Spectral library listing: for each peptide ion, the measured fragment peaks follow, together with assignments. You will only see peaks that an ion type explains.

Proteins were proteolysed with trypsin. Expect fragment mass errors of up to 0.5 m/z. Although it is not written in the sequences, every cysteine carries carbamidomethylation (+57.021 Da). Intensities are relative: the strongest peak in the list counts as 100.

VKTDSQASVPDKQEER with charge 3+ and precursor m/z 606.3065
228.14 : 5 <b2>
304.17 : 4 <y2>
451.18 : 13 <y7 2+>
500.73 : 2 <y8 2+>
561.32 : 3 <y4>
573.28 : 21 <y15 3+>
579.94 : 3 <y10 2+>
600.31 : 26 <precursor-H2O 3+>
687.33 : 8 <y12 2+>
689.34 : 3 <y5>
744.86 : 13 <y13 2+>
757.39 : 8 <b14 2+>
786.39 : 24 <y6-H2O or y14-H2O 2+>
795.36 : 100 <y14 2+>
817.39 : 3 <b8>
898.50 : 3 <b9-H2O>
901.42 : 15 <y7>
902.34 : 2 <y7 M+1>
916.55 : 5 <b9>
Estimated probability: 99%

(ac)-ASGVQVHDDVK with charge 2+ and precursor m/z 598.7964
240.04 : 11 <b3-H2O>
246.13 : 33 <y2>
258.04 : 13 <b3>
329.09 : 10 <a4>
357.11 : 14 <b4>
361.17 : 9 <y3>
467.19 : 10 <b5-H2O>
470.23 : 8 <y8 2+>
476.16 : 17 <y4>
485.18 : 8 <b5>
498.79 : 12 <y9 2+>
542.22 : 34 <y10 2+>
567.21 : 8 <b6-NH3>
584.23 : 13 <b6>
613.23 : 21 <y5>
614.27 : 10 <y5 M+1>
712.32 : 25 <y6>
713.38 : 10 <y6 M+1>
721.32 : 12 <b7>
823.37 : 21 <y7-NH3>
840.41 : 39 <y7>
841.37 : 12 <y7 M+1>
951.39 : 100 <b9>
952.37 : 31 <b9 M+1>
1050.47 : 16 <b10>
Estimated probability: 99%